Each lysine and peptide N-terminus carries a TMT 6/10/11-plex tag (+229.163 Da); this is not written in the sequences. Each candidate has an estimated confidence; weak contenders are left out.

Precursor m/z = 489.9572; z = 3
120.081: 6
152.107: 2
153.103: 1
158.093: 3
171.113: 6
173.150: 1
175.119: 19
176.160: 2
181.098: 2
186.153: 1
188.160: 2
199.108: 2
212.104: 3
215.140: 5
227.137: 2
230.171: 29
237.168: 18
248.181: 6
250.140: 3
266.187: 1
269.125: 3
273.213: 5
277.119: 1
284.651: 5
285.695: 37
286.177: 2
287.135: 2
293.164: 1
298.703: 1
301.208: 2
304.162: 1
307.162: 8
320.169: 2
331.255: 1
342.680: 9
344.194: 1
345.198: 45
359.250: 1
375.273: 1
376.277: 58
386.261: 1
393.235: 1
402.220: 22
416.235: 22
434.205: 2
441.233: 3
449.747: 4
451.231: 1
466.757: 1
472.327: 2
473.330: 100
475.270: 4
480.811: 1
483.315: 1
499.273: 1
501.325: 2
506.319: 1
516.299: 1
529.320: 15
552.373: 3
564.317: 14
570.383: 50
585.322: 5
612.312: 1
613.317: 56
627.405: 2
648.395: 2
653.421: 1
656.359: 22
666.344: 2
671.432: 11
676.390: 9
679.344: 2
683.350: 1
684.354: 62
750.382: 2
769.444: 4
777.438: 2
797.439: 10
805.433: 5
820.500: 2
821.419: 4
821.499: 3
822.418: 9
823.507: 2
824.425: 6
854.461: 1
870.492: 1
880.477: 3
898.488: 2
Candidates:
* DGPNALTPPK - very high
Modified residues: only the fixed ones | Intensity explained: 72% | Precursor neutral mass: 1466.850 Da | Order not fixed by the main ion series: none
Marked peaks:
376.277,y1+ +K
473.330,y2+ +P
237.168,y2++
570.383,y3+ +P
285.695,y3++
671.432,y4+ +T
345.198,b1+ +D
402.220,b2+ +G
499.273,b3+ +P
613.317,b4+ +N
684.354,b5+ +A
797.439,b6+ +L
898.488,b7+ +T
359.250,y1-NH3+
552.373,y3-H2O+
653.421,y4-H2O+
666.344,b5-H2O+
880.477,b7-H2O+
585.322,a4+
656.359,a5+
769.444,a6+
870.492,a7+
171.113,int(TP-CO)
181.098,int(TP-H2O)
199.108,int(TP)
212.104,int(PN)
215.140,int(LT)
269.125,int(GPN)
286.177,int(ALT)
230.171,cleaved tag

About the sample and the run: The biological source of the sample is Drosophila melanogaster. Experimental condition: run type: fraction series; strain: w1118; material: thorax (skeletal muscle), male; mixed conditions: age 1 week and 8 weeks; fraction: 14. Proteins were subjected to digestion with trypsin. Data were collected with HCD fragmentation on Orbitrap Fusion.